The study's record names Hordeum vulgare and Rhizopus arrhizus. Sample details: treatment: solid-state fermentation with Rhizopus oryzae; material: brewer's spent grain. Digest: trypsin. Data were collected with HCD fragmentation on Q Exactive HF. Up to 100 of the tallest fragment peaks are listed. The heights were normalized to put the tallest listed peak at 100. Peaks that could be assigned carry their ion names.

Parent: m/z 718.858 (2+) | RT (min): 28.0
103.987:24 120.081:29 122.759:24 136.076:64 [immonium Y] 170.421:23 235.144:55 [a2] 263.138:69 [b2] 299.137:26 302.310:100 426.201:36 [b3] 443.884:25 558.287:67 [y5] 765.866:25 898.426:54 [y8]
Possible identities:
  VYYIPQDPAQDK (90%)
PTMs: none | Chemical formula: C66H97N15O21 | Observed mass: 1435.701 Da | Order taken from the database: V1-Y2, P5-D7, P8-K12